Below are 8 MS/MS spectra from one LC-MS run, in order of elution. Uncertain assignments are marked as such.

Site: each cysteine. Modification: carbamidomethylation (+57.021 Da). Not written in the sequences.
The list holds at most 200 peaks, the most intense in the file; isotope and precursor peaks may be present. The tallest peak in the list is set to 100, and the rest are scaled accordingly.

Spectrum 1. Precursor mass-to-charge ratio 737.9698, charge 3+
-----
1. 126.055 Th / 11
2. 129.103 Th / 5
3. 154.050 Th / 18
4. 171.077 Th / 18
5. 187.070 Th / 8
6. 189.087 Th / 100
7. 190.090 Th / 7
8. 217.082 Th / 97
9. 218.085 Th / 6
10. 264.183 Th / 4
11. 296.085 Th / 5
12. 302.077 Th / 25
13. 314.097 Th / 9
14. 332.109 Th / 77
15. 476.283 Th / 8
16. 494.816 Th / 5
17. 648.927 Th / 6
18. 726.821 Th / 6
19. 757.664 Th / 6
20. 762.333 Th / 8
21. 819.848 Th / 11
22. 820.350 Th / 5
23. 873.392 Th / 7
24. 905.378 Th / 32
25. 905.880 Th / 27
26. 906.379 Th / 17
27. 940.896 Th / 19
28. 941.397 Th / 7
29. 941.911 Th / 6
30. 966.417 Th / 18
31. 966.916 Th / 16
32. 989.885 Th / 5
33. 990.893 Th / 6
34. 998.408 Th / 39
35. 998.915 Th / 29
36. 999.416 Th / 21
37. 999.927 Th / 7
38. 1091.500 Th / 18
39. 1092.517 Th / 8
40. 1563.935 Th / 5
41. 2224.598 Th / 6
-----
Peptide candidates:
#1 SEDAGNDAM[Oxidation]DVDDEQQSNKK, probability 90%
Ion assignments: 129.103 y1-H2O; 187.070 int(DA); 189.087 a2; 190.090 a2 M+1; 217.082 b2; 218.085 b2 M+1; 314.097 b3-H2O; 332.109 b3; 476.283 y4; 726.821 y12(2+); 762.333 y13(2+); 819.848 y14(2+); 820.350 y14(2+) M+1; 905.378 y16(2+); 905.880 y16(2+) M+1; 906.379 y16(2+) M+2; 940.896 y17(2+); 941.397 y17(2+) M+1; 966.417 y18-CH4SO(2+); 966.916 y18-CH4SO(2+) M+1; 989.885 y18-NH3(2+); 998.408 y18(2+); 998.915 y18(2+) M+1; 999.416 y18(2+) M+2; 1091.500 y9

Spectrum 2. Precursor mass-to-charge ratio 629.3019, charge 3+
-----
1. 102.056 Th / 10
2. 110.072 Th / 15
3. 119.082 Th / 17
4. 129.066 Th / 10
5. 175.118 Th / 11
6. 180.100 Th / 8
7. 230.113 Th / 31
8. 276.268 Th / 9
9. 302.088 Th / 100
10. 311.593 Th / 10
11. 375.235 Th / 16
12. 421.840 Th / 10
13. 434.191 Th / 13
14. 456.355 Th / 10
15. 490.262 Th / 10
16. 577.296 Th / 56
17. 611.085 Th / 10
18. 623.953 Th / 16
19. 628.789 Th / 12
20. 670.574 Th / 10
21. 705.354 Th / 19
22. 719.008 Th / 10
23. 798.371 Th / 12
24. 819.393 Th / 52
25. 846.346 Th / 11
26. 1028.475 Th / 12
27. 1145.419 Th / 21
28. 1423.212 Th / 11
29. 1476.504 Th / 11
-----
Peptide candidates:
#1 HDKEIEDSLNQSDISR, probability 90%
Ion assignments: 102.056 imm. E; 110.072 imm. H; 175.118 y1; 375.235 y3; 434.191 b7(2+); 490.262 y4; 577.296 y5; 705.354 y6; 819.393 y7

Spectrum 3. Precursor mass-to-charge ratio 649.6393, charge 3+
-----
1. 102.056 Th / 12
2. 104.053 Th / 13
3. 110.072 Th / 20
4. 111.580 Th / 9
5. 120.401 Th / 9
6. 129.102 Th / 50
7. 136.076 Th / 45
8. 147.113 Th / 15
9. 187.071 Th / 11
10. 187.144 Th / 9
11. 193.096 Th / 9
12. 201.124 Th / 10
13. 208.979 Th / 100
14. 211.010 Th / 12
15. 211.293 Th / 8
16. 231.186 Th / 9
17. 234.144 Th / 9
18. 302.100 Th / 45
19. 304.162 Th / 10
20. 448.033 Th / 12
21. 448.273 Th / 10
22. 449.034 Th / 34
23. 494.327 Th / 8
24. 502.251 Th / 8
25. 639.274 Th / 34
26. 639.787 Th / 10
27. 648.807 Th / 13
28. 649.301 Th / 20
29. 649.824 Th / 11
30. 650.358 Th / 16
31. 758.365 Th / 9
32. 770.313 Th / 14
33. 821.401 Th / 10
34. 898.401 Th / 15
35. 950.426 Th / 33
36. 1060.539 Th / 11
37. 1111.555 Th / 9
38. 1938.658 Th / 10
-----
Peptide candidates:
#1 KHSEVGEMVEEDESLTK, probability 90%
Ion assignments: 102.056 imm. E; 104.053 imm. M; 110.072 imm. H; 129.102 y1-H2O; 147.113 y1; 448.273 y4; 898.401 b8; 950.426 y8

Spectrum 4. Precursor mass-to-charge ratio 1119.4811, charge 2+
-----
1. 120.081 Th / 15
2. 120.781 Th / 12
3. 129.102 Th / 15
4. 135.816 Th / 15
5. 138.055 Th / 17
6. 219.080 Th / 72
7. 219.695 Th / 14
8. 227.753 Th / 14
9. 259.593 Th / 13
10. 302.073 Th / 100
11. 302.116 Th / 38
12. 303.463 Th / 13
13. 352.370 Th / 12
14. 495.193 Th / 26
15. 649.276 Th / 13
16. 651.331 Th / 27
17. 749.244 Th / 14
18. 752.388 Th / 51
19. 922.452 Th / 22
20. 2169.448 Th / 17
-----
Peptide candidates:
#1 AM[Oxidation]FEAM[Oxidation]DTDNSGAITFDELK, probability 60%
Ion assignments: 120.081 imm. F; 129.102 y1-H2O; 219.080 b2; 495.193 b4; 651.331 y5; 752.388 y6

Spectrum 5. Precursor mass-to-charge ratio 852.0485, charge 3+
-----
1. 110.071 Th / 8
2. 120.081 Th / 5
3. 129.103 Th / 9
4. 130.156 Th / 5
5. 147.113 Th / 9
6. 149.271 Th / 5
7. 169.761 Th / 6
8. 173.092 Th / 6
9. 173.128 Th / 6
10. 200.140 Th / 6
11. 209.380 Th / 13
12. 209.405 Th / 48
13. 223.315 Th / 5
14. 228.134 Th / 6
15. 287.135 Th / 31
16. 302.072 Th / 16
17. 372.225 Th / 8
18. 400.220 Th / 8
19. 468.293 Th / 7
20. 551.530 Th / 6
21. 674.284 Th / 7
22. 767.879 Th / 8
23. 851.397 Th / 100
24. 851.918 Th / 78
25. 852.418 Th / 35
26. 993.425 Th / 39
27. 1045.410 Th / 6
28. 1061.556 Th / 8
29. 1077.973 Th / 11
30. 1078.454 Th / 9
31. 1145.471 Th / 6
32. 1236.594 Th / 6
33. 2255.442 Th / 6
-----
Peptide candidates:
#1 ATNIDDVDKTMDEINEQTENMK, probability 60%
Ion assignments: 129.103 y1-H2O; 147.113 y1; 173.092 b2; 287.135 b3; 372.225 a4; 400.220 b4; 993.425 y8; 1077.973 y18(2+)

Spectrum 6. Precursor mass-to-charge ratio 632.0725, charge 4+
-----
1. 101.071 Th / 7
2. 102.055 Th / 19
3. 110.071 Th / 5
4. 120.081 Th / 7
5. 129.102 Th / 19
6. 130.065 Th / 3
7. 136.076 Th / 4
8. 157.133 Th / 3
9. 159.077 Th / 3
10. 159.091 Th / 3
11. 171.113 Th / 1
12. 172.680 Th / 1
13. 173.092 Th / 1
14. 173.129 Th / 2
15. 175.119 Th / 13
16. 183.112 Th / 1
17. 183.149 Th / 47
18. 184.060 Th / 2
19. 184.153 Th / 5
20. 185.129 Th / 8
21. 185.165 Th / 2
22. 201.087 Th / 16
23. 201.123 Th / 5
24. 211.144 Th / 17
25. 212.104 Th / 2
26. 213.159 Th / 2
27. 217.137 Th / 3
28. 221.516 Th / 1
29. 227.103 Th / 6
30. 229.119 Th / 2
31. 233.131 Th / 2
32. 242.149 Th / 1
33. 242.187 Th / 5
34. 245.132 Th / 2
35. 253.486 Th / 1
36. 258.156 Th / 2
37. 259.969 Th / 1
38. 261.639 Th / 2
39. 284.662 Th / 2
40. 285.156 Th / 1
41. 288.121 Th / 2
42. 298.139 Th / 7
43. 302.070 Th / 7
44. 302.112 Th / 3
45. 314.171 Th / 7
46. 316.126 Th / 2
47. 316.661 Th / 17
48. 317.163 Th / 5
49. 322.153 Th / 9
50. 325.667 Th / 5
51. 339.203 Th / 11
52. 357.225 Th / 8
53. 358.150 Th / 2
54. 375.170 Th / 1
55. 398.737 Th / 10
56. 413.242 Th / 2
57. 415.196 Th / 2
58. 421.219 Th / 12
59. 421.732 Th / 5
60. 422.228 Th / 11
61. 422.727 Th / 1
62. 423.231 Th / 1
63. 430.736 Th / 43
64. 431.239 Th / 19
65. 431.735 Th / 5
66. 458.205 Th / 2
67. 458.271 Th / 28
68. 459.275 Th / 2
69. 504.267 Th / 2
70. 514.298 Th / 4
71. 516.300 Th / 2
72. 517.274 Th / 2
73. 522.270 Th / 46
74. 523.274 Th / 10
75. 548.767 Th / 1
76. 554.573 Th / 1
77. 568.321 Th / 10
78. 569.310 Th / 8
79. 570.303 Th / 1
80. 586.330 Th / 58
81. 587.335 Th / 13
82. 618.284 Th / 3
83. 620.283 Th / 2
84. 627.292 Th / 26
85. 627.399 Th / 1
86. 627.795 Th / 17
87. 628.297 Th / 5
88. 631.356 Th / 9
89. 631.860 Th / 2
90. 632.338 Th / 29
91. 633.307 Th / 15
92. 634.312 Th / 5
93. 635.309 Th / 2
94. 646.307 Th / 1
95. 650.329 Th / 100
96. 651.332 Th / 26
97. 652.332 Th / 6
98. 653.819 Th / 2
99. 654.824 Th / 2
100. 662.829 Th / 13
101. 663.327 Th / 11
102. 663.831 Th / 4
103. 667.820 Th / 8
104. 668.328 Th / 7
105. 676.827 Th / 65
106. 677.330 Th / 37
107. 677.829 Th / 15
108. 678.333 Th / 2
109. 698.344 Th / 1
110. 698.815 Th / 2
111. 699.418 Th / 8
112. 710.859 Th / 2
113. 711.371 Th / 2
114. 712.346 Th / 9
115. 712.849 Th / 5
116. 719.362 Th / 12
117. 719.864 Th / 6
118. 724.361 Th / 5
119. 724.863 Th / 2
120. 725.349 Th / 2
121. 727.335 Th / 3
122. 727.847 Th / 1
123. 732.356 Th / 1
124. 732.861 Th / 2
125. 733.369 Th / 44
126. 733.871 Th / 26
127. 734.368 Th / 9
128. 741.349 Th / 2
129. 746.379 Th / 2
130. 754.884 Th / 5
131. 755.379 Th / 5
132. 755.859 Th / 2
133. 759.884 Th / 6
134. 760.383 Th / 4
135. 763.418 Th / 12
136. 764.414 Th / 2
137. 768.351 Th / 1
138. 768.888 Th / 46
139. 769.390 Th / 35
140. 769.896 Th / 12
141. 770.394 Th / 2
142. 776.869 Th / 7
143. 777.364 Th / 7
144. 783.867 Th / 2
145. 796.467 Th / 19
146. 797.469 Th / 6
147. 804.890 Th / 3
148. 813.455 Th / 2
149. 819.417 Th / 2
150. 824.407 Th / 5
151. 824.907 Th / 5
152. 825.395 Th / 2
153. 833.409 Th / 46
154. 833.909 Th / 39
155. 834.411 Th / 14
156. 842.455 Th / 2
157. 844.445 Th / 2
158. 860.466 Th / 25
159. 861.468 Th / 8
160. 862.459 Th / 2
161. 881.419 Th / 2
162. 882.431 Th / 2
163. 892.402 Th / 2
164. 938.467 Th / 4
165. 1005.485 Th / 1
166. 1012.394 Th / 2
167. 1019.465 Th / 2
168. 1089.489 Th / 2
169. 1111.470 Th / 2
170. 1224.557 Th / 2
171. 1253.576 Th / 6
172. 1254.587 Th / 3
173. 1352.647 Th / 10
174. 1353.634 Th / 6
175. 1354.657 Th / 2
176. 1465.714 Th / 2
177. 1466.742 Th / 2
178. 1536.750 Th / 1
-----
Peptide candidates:
#1 LKDDLDHTWEVLAEPIQTVM[Oxidation]R, probability 99%
Ion assignments: 101.071 imm. Q; 102.055 imm. E; 110.071 imm. H; 157.133 int(LA-CO); 159.091 imm. W; 173.092 int(AE-CO); 173.129 int(TV-CO); 175.119 y1; 183.112 int(TV-H2O); 183.149 int(PI-CO); 184.153 int(PI-CO) M+1; 185.129 int(LA); 185.165 int(VL-CO); 201.087 int(AE); 201.123 int(TV); 211.144 int(PI); 213.159 int(VL); 227.103 int(EP); 229.119 int(DL); 242.149 int(IQ); 242.187 b2; 258.156 y2-CH4SO; 261.639 y4(2+); 298.139 int(AEP); 314.171 int(LAE); 316.661 y5-H2O(2+); 317.163 y5-H2O(2+) M+1; 322.153 y2; 325.667 y5(2+); 339.203 b3-H2O; 357.225 y3-CH4SO; 398.737 y7-CH4SO(2+); 413.242 int(EVLA); 415.196 int(WEV); 421.219 y3; 421.732 y7-H2O(2+); 422.228 y7-NH3(2+); 422.727 y7-NH3(2+) M+1; 423.231 y7-NH3(2+) M+2; 430.736 y7(2+); 431.239 y7(2+) M+1; 458.271 y4-CH4SO; 459.275 y4-CH4SO M+1; 522.270 y4; 523.274 y4 M+1; 586.330 y5-CH4SO; 587.335 y5-CH4SO M+1; 618.284 b10-H2O(2+); 627.292 b10(2+); 627.795 b10(2+) M+1; 628.297 b10(2+) M+2; 650.329 y5; 651.332 y5 M+1; 652.332 y5 M+2; 667.820 b11-H2O(2+); 676.827 b11(2+); 677.330 b11(2+) M+1; 677.829 b11(2+) M+2; 678.333 b11(2+) M+3; 699.418 y6-CH4SO; 724.361 b12-H2O(2+); 724.863 b12-H2O(2+) M+1; 733.369 b12(2+); 733.871 b12(2+) M+1; 734.368 b12(2+) M+2; 746.379 y6-NH3; 759.884 b13-H2O(2+); 760.383 b13-H2O(2+) M+1; 763.418 y6; 768.888 b13(2+); 769.390 b13(2+) M+1; 769.896 b13(2+) M+2; 770.394 b13(2+) M+3; 796.467 y7-CH4SO; 797.469 y7-CH4SO M+1; 824.407 b14-H2O(2+); 824.907 b14-H2O(2+) M+1; 833.409 b14(2+); 833.909 b14(2+) M+1; 834.411 b14(2+) M+2; 842.455 y7-H2O; 860.466 y7; 861.468 y7 M+1; 1253.576 b10; 1254.587 b10 M+1; 1352.647 b11

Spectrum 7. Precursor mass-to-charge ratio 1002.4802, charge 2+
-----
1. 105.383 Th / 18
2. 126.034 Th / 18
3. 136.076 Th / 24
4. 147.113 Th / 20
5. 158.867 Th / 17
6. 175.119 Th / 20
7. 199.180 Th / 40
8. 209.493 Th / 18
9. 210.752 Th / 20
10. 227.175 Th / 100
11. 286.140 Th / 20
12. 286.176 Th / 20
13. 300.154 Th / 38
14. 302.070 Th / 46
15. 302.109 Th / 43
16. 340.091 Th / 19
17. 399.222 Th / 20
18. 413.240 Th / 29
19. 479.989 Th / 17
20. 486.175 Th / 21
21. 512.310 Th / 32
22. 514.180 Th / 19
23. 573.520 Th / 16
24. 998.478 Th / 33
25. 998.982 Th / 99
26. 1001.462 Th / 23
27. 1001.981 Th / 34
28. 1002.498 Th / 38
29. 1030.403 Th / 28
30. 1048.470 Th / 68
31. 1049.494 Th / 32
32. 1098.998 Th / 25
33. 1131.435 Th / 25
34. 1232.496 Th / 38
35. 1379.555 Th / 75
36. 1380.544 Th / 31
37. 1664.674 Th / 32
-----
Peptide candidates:
#1 ILLGEVFTTDDYGCCLK, probability 90%
Ion assignments: 136.076 imm. Y; 147.113 y1; 199.180 a2; 227.175 b2; 286.140 int(GEV); 300.154 int(LGE); 399.222 int(LGEV); 413.240 int(LLGE); 1030.403 y8; 1131.435 y9; 1232.496 y10; 1379.555 y11; 1664.674 y14

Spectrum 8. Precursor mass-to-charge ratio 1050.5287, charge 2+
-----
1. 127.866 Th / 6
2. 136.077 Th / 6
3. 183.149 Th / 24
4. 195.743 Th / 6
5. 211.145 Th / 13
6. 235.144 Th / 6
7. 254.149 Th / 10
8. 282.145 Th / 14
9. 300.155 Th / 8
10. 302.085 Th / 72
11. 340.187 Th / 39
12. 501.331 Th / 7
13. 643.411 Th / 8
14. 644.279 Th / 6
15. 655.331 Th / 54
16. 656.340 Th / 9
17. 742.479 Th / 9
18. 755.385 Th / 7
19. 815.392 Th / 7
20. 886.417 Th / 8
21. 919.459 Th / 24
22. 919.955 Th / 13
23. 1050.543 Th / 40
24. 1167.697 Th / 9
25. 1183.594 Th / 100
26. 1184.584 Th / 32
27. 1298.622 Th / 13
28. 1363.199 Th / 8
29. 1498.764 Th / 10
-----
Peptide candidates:
#1 YVPLESLDPSLALGFYCR, probability 90%
Ion assignments: 136.077 imm. Y; 235.144 a2; 340.187 int(PLE); 655.331 int(PLESLD); 656.340 int(PLESLD) M+1; 815.392 y6; 886.417 y7; 919.459 y16(2+); 919.955 y16(2+) M+1; 1183.594 y10; 1298.622 y11; 1498.764 y13

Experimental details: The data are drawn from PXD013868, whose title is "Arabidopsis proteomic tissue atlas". Sample: Arabidopsis thaliana. The sample: strain: Columbia-0; genotype: wild type. Proteins were cut into peptides with trypsin. Recorded with HCD fragmentation (instrument: Q Exactive HF).